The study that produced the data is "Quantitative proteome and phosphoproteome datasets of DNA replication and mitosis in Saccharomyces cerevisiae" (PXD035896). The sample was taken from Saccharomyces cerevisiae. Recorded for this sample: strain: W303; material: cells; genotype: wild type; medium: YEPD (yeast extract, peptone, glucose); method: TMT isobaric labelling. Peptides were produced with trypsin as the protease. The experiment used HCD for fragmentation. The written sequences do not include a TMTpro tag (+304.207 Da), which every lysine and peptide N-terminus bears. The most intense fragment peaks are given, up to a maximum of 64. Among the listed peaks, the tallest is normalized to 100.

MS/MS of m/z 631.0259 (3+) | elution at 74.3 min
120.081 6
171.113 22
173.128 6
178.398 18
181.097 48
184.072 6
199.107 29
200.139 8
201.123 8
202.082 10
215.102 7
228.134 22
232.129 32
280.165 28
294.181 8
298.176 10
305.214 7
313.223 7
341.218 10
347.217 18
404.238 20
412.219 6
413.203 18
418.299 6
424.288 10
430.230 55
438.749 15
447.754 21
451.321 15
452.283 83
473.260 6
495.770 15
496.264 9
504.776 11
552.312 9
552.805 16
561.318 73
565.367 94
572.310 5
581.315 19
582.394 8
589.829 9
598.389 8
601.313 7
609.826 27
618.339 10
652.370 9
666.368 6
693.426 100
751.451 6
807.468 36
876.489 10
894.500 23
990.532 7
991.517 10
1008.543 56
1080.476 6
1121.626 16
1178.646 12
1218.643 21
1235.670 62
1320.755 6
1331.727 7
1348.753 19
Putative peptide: FLQNSNLGGIIPTVN
How sure: 0.99
Modifications: only the fixed ones; Precursor mass error: +1.2 ppm; Matched intensity: 70%; Backbone bonds with an ion: 12 of 14; Residues whose order the peaks leave open: P12-T13, V14-N15
Fragment ions:
120.081 6 imm(F)
171.113 22 internal-LG
173.128 6 internal-TV-CO
178.398 18 ?
181.097 48 internal-PT-H2O
184.072 6 internal-NS-H2O
199.107 29 internal-PT
200.139 8 internal-NL-CO
201.123 8 internal-TV
202.082 10 internal-NS
215.102 7 y2-NH3
228.134 22 internal-NL
232.129 32 y2
280.165 28 internal-PTV-H2O
294.181 8 ?
298.176 10 internal-PTV
305.214 7 cleaved tag
313.223 7 ?
341.218 10 internal-LGGI
347.217 18 ?
404.238 20 ?
412.219 6 y4-H2O
413.203 18 y4-NH3
418.299 6 ?
424.288 10 a1
430.230 55 y4
438.749 15 ?
447.754 21 ?
451.321 15 ?
452.283 83 b1
473.260 6 ?
495.770 15 ?
496.264 9 ?
504.776 11 ?
552.312 9 ?
552.805 16 ?
561.318 73 ?
565.367 94 b2
572.310 5 ?
581.315 19 ?
582.394 8 ?
589.829 9 ?
598.389 8 ?
601.313 7 ?
609.826 27 ?
618.339 10 ?
652.370 9 ?
666.368 6 ?
693.426 100 b3
751.451 6 ?
807.468 36 b4
876.489 10 b5-H2O
894.500 23 b5
990.532 7 b6-H2O
991.517 10 b6-NH3
1008.543 56 b6
1080.476 6 ?
1121.626 16 b7
1178.646 12 b8
1218.643 21 b9-NH3
1235.670 62 b9
1320.755 6 a10
1331.727 7 b10-NH3
1348.753 19 b10